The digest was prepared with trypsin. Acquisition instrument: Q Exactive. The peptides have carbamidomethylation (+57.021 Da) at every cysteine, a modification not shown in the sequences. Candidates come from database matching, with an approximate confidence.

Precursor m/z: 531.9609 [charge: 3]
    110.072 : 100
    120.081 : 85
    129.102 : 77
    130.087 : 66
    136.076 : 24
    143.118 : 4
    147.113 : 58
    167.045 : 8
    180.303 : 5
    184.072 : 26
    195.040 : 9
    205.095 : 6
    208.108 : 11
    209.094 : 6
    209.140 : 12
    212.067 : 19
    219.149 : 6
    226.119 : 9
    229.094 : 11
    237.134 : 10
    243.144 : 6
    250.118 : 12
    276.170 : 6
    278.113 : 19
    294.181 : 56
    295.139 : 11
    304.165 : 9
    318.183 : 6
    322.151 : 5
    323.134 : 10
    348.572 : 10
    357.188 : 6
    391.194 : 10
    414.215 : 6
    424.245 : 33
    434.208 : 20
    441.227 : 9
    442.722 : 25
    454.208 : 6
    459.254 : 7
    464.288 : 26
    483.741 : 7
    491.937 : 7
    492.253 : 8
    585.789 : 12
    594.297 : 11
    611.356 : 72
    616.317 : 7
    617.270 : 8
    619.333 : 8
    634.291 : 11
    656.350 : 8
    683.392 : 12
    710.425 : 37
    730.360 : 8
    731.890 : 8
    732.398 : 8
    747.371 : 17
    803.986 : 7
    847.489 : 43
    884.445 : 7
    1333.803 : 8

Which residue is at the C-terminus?
Residue: lysine (K).

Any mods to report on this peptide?
No modifications to list.

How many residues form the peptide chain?
Peptide length = 13 residues.

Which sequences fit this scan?
NNKNYIHVFGLFK - secure

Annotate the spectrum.
110.072 [imm H]; 120.081 [imm F]; 129.102 [y1-H2O]; 130.087 [y1-NH3]; 136.076 [imm Y]; 147.113 [y1]; 205.095 [FG internal]; 209.140 [HV-CO internal]; 212.067 [b2-NH3]; 229.094 [b2]; 237.134 [HV internal]; 243.144 [NK internal]; 250.118 [NY-CO internal]; 276.170 [y2-H2O]; 278.113 [NY internal]; 294.181 [y2]; 304.165 [VFG internal]; 318.183 [FGL internal]; 357.188 [b3]; 414.215 [YIH internal]; 424.245 [y7++]; 434.208 [b7-NH3++]; 441.227 [HVFG internal]; 442.722 [b7++]; 454.208 [b4-NH3]; 464.288 [y4]; 483.741 [b8-NH3++]; 492.253 [b8++]; 585.789 [b10-NH3++]; 594.297 [b10++]; 611.356 [y5]; 617.270 [b5-NH3]; 619.333 [y10++]; 634.291 [b5]; 683.392 [y11++]; 710.425 [y6]; 730.360 [b6-NH3]; 731.890 [y12-NH3++]; 732.398 [y12-NH3++ 13C]; 747.371 [b6]; 847.489 [y7]; 884.445 [b7]

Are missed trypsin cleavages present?
The enzyme failed to cut after K3, giving a count of 1.